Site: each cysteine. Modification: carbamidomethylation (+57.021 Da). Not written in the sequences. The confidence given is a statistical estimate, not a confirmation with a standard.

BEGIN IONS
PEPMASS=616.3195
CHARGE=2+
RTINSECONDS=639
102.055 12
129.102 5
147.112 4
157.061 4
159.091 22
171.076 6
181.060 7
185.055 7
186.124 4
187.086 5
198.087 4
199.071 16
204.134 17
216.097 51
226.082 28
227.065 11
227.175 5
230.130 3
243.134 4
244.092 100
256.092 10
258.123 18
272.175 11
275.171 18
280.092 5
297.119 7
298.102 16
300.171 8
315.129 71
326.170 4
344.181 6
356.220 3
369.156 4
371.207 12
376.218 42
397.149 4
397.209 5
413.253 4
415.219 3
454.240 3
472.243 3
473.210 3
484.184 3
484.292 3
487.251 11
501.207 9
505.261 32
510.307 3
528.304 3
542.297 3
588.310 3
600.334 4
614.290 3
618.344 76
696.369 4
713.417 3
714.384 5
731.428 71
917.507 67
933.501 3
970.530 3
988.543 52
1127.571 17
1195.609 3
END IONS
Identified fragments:
147.112 y1
204.134 y2
275.171 y3
376.218 y4
505.261 y5
618.344 y6
731.428 y7
917.507 y8
988.543 y9
244.092 b2
315.129 b3
501.207 b4
614.290 b5
129.102 y1-H2O
186.124 y2-H2O
487.251 y5-H2O
600.334 y6-H2O
713.417 y7-H2O
970.530 y9-H2O
226.082 b2-H2O
227.065 b2-NH3
297.119 b3-H2O
298.102 b3-NH3
484.184 b4-NH3
216.097 a2
473.210 a4
227.175 IL internal
230.130 AW-CO internal
243.134 LE internal
258.123 AW internal
272.175 WI-CO internal
300.171 WI internal
326.170 LET-H2O internal
344.181 LET internal
356.220 ILE internal
371.207 AWI internal
413.253 WIL internal
415.219 LETA internal
484.292 AWIL internal
542.297 WILE internal
102.055 imm(E)
159.091 imm(W)
Putative peptide: NEAWILETAGK
P(correct): 0.99
Modified residues: none
Elemental formula: C55H86N14O18
Calculated monoisotopic mass: 1230.6245 Da
Mass error: -0.0 ppm
Cleavages seen: 9 of 10
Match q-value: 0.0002
Stretches of unproven order: N1-E2

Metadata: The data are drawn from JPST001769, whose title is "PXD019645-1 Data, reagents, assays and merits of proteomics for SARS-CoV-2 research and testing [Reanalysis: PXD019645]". Cell line proteomes, likely fractionated for deep coverage and in part stable isotope labelled; LC-MS/MS on Orbitrap Fusion Lumos; reprocessed with MaxQuant. Proteolytic enzyme: trypsin. Spectrometer: Orbitrap Fusion Lumos.